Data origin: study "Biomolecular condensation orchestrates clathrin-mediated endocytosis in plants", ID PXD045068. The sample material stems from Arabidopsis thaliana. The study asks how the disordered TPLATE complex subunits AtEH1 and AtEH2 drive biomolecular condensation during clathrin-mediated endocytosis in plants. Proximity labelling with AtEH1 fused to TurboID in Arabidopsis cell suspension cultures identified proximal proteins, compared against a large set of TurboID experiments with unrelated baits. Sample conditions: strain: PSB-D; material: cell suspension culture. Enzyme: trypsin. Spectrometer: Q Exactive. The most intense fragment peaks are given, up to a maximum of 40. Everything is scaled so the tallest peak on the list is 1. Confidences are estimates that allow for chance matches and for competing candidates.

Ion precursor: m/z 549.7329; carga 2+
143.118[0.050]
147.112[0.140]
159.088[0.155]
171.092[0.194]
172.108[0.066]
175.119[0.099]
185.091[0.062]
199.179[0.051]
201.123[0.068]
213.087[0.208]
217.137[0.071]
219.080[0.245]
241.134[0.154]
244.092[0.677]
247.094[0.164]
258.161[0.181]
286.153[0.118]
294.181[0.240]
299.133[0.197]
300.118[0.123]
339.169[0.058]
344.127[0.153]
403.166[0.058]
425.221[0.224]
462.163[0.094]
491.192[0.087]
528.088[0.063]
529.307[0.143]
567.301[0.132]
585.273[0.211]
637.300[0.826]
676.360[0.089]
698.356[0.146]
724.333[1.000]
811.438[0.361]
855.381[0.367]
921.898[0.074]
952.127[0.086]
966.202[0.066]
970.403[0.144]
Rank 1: AGDMSPDMFK
Confidence in the match: secure
Molecular formula: C46H71N11O16S2 | Calculated mass: 1097.4522 Da | Error: -0.8 ppm | Bond coverage: 7 of 9 | Precursor neutral mass: 1097.451 Da | Order not fixed by the main ion series: A1-G2, P6-D7
Identified fragments: {"147.112": "y1", "294.181": "y2", "425.221": "y3", "637.300": "y5", "724.333": "y6", "855.381": "y7", "970.403": "y8", "244.092": "b3", "462.163": "b5", "185.091": "SP internal", "213.087": "PD internal", "219.080": "MS internal", "300.118": "SPD internal", "344.127": "PDM internal", "491.192": "PDMF internal"}